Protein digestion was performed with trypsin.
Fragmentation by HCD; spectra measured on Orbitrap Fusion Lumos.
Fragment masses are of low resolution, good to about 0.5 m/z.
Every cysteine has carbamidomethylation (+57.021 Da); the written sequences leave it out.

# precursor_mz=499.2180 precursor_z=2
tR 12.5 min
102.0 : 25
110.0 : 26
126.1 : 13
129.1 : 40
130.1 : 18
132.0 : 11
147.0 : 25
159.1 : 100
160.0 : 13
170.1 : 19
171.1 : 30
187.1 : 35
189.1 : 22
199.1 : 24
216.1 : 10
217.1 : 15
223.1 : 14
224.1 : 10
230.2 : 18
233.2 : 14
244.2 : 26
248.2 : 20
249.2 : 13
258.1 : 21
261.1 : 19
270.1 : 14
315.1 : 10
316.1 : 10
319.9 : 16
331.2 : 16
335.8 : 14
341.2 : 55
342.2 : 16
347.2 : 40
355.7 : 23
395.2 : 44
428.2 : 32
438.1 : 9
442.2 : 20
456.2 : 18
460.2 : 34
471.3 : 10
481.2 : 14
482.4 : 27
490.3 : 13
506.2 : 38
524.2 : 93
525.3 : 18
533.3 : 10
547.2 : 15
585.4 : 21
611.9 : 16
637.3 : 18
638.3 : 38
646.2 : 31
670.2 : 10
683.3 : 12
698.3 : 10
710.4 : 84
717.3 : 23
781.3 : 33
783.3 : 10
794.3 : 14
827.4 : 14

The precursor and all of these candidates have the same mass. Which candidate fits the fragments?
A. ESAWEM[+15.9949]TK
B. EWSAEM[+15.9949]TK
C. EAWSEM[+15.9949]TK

Result: A, ESAWEM[+15.9949]TK.

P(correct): 0.99
Matched peaks:
- 102.0: a1
- 129.1: y1-H2O
- 147.0: y1
- 159.1: immonium W
- 189.1: a2
- 199.1: b2-H2O
- 217.1: b2
- 248.2: y2
- 270.1: b3-H2O
- 355.7: y5++
- 395.2: y3
- 456.2: b4-H2O
- 490.3: precursor-H2O++
- 524.2: y4
- 525.3: y4 13C
- 710.4: y5
- 781.3: y6